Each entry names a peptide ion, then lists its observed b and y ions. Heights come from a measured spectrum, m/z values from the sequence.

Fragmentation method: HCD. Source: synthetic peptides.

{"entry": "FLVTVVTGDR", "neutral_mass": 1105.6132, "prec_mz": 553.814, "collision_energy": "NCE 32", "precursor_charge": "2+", "mz_values": [175.119, 261.160, 290.146, 323.680, 347.167, 360.228, 374.203, 423.738, 448.215, 461.276, 547.283, 560.344, 646.352, 659.413, 747.400, 846.468, 959.552], "intensity_values": [1162, 8237, 75, 50, 773, 833, 78, 67, 2018, 568, 5381, 170, 3599, 29, 10000, 9038, 601], "annotation": ["y1", "b2", "y2", "y6++", "y3", "b3", "y7++", "y8++", "y4", "b4", "y5", "b5", "y6", "b6", "y7", "y8", "y9"]}

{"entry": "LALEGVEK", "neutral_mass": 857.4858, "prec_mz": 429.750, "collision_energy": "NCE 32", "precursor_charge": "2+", "mz_values": [147.113, 185.128, 276.155, 298.213, 337.690, 375.224, 427.255, 432.245, 561.288, 674.372, 745.409], "intensity_values": [1274, 6182, 3943, 273, 254, 758, 35, 6157, 4910, 10000, 7588], "annotation": ["y1", "b2", "y2", "b3", "y6++", "y3", "b4", "y4", "y5", "y6", "y7"]}

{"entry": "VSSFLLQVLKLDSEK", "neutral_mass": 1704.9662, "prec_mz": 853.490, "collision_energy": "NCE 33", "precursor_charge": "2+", "mz_values": [147.113, 187.108, 274.140, 276.155, 363.187, 421.208, 478.214, 530.306, 534.292, 586.848, 591.298, 643.390, 647.376, 716.924, 719.393, 760.440, 775.435, 803.956, 832.477, 874.503, 931.546, 987.587, 1059.604, 1172.688, 1228.766, 1285.773, 1343.793, 1430.825, 1432.841, 1519.873], "intensity_values": [3706, 1533, 1254, 1309, 3311, 1396, 2321, 1581, 2303, 1124, 4104, 1357, 1135, 1735, 5088, 2228, 1265, 2842, 6611, 991, 6304, 356, 7627, 10000, 707, 3542, 893, 552, 644, 754], "annotation": ["y1", "b2", "b3", "y2", "y3", "b4", "y4", "y9++", "b5", "y10++", "y5", "y11++", "b6", "y12++", "y6", "y13++", "b7", "y14++", "y7", "b8", "y8", "b9", "y9", "y10", "b11", "y11", "b12", "b13", "y12", "y13"]}

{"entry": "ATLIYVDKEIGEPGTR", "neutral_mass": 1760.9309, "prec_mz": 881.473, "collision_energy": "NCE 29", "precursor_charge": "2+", "mz_values": [175.119, 286.176, 399.260, 430.241, 562.324, 616.305, 682.346, 729.389, 795.430, 858.432, 1101.553, 1200.622, 1363.685], "intensity_values": [4553, 3127, 3411, 6841, 2109, 4241, 3042, 2546, 2429, 4465, 7734, 5415, 10000], "annotation": ["y1", "b3", "b4", "y4", "b5", "y6", "y12++", "y7", "y14++", "y8", "y10", "y11", "y12"]}

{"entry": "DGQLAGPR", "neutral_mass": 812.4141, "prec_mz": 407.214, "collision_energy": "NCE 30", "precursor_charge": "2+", "mz_values": [173.056, 175.119, 272.172, 301.114, 329.193, 400.230, 513.314, 641.373], "intensity_values": [1272, 3411, 405, 3853, 6685, 10000, 5889, 735], "annotation": ["b2", "y1", "y2", "b3", "y3", "y4", "y5", "y6"]}

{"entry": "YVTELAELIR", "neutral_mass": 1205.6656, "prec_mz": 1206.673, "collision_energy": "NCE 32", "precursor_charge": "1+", "mz_values": [175.119, 401.287, 493.229, 677.350, 714.451, 806.393], "intensity_values": [10000, 5825, 3562, 4277, 5513, 4026], "annotation": ["y1", "y3", "b4", "b6", "y6", "b7"]}

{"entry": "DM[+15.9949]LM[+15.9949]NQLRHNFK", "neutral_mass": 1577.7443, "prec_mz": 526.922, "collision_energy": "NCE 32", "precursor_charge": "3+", "mz_values": [147.113, 263.070, 294.181, 351.196, 376.154, 407.738, 408.224, 471.767, 528.789, 545.283, 602.306, 658.848, 701.384, 732.366, 814.468, 1056.570], "intensity_values": [2289, 3823, 892, 224, 717, 268, 740, 322, 3225, 746, 7422, 10000, 400, 423, 468, 566], "annotation": ["y1", "b2", "y2", "y5++", "b3", "y6++", "y3", "y7++", "y8++", "y4", "y9++", "y10++", "y5", "y11++", "y6", "y8"]}

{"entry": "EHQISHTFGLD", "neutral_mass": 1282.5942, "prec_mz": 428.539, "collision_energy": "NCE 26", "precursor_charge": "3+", "mz_values": [134.045, 247.129, 267.109, 366.675, 395.167, 417.199, 490.733, 508.251, 509.254, 519.244, 575.786, 595.283, 732.342, 833.390, 1037.480], "intensity_values": [10000, 352, 2041, 431, 674, 1503, 629, 266, 114, 9194, 1090, 157, 395, 217, 1240], "annotation": ["y1", "y2", "b2", "b6++", "b3", "b7++", "b8++", "b4", "y9++", "b9++", "b10++", "b5", "b6", "b7", "b9"]}

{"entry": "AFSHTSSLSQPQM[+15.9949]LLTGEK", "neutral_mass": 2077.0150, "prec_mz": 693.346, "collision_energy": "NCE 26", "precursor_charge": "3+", "mz_values": [147.113, 219.113, 333.177, 416.203, 434.225, 443.204, 459.719, 516.773, 523.749, 544.251, 547.309, 631.283, 660.393, 709.822, 718.315, 766.364, 807.428, 831.400, 918.432, 935.487, 1032.539, 1046.490, 1143.543], "intensity_values": [327, 85, 526, 501, 974, 96, 529, 10000, 287, 398, 502, 285, 758, 363, 1056, 108, 1277, 1646, 1689, 826, 7520, 1956, 275], "annotation": ["y1", "b2", "y3", "b8++", "y4", "b4", "b9++", "y9++", "b10++", "b5", "y5", "b6", "y6", "b13++", "b7", "b14++", "y7", "b8", "b9", "y8", "y9", "b10", "b11"]}

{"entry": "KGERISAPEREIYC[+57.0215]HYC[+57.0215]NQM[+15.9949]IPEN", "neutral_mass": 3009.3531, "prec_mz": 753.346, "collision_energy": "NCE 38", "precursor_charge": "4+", "mz_values": [133.061, 262.103, 359.156, 471.267, 562.812, 563.951, 609.637, 627.333, 663.992, 683.875, 717.335, 742.421, 755.349, 765.407, 798.036, 845.422, 913.952, 968.516, 995.484, 1132.520], "intensity_values": [3557, 1511, 10000, 807, 495, 681, 1179, 603, 1108, 800, 459, 669, 1956, 2869, 874, 3655, 5850, 717, 1183, 858], "annotation": ["y1", "y2", "y3", "b4", "b10++", "b14+++", "b15+++", "b11++", "b16+++", "b12++", "b17+++", "b7", "b18+++", "b13++", "b19+++", "b14++", "b15++", "b9", "b16++", "b18++"]}